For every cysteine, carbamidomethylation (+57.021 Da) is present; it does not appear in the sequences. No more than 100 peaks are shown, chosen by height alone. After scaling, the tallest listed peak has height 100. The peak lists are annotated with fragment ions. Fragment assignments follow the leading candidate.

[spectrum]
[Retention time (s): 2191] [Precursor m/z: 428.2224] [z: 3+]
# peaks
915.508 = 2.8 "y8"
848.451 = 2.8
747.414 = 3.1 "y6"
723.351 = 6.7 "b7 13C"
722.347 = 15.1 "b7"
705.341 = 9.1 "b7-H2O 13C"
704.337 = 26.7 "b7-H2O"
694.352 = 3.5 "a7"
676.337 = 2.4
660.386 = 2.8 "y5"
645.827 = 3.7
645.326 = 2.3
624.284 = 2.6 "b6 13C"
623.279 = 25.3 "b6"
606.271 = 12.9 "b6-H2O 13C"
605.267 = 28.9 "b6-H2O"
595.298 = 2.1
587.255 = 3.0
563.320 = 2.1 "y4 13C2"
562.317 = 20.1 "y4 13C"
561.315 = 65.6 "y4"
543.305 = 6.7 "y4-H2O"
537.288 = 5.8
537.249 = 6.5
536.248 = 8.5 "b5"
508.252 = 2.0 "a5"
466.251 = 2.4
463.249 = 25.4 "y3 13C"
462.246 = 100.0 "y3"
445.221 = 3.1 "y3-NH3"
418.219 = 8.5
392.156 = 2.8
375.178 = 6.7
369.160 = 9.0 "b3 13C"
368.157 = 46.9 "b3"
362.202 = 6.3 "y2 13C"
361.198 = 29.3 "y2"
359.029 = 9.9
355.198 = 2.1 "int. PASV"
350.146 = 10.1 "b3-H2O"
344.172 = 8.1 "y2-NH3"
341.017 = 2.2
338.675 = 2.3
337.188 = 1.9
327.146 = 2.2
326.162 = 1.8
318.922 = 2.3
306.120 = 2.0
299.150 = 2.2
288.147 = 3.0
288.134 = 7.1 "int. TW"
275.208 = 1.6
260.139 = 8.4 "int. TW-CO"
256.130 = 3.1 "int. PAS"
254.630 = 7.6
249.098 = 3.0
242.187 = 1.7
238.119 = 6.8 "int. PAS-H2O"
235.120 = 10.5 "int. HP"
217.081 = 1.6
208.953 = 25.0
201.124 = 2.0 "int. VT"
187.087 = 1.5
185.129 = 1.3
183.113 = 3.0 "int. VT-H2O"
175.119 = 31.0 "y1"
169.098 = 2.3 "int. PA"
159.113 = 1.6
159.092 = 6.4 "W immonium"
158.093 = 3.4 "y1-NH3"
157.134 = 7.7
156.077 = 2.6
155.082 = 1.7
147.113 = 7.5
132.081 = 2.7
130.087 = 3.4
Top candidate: TEHPASVVTWR
Confidence: firm, 99%
Mods: none; Monoisotopic mass: 1281.6466 Da; Mass error: -0.9 ppm; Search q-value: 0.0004; Protein's organism: Mus musculus; Measured neutral mass: 1281.645 Da; Residues whose order the peaks leave open: T1-H3, P4-A5

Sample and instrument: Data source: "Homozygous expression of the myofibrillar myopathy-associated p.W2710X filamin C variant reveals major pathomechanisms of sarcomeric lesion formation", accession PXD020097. The sample under study is from Mus musculus. The sample: material: soleus muscle fiber sarcoplasm, laser-microdissected; extract: tryptic digest. Protease used: trypsin. Instrument = Q Exactive.